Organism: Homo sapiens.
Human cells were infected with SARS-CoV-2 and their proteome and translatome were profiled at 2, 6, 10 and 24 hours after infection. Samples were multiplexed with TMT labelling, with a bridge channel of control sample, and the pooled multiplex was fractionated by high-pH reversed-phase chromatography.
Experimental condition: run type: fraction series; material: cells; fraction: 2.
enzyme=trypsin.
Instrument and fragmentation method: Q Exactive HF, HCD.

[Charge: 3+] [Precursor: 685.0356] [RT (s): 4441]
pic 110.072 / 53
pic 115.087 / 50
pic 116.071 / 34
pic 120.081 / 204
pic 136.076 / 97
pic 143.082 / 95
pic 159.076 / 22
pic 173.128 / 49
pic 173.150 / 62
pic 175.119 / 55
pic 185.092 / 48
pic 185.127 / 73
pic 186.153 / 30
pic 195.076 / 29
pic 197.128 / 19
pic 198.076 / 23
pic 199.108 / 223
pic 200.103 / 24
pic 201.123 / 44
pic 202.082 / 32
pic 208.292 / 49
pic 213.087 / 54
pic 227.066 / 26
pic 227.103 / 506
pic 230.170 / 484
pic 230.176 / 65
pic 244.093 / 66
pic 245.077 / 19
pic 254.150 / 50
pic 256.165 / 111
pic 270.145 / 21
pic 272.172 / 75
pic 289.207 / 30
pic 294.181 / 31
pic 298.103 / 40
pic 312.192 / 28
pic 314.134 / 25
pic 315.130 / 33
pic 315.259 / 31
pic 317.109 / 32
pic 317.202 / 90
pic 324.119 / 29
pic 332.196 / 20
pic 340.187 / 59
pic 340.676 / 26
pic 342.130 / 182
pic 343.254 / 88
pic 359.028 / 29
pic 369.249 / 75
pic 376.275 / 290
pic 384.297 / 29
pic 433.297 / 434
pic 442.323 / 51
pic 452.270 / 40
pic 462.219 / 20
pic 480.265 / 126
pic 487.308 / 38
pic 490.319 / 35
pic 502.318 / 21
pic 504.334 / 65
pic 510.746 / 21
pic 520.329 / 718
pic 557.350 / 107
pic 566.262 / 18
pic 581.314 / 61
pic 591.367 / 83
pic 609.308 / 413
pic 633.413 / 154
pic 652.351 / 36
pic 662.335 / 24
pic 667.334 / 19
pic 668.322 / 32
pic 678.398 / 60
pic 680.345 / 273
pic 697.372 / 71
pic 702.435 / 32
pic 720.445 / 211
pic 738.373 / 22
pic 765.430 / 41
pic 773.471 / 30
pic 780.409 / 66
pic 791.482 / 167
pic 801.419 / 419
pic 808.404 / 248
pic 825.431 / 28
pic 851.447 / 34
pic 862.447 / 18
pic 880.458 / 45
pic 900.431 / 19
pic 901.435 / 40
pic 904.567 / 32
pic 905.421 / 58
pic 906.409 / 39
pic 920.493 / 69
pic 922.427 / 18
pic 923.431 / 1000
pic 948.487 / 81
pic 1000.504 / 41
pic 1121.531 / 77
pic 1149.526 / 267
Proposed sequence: [+229.1629]-SYEAQDPEIASLSGK[+229.1629]
Confidence in the match: 99%
Formula: C84[13C]8H147N19[15N]2O31
Monoisotopic mass: 2052.0781 Da
Error: +3.3 ppm
Matched intensity: 69%
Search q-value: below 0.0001
From protein: Protein C10 (C12orf57, Q99622)
Protein positions: 87-101
Protein's organism: Homo sapiens
Residues the ladder does not order: P7-E8
Peak labels:
- Y immonium, 136.076
- internal-AS, 159.076
- internal-SL-CO, 173.128
- internal-DP-CO, 185.092
- internal-IA, 185.127
- internal-PE-CO, 199.108
- internal-AQ, 200.103
- internal-SL, 201.123
- internal-DP, 213.087
- internal-PE, 227.103
- whole tag, 230.170
- internal-QD, 244.093
- a1, 289.207
- internal-AQD, 315.130
- b1, 317.202
- internal-DPE-H2O, 324.119
- internal-PEI, 340.187
- internal-DPE, 342.130
- y1, 376.275
- y2, 433.297
- a2, 452.270
- b2, 480.265
- y3-H2O, 502.318
- y3, 520.329
- a3, 581.314
- b3, 609.308
- y4, 633.413
- a4, 652.351
- b4-H2O, 662.335
- b4, 680.345
- y5-H2O, 702.435
- y5, 720.445
- y6-H2O, 773.471
- a5, 780.409
- y6, 791.482
- b5, 808.404
- y7, 904.567
- b6-H2O, 905.421
- b6-NH3, 906.409
- b6, 923.431
- a8, 1121.531
- b8, 1149.526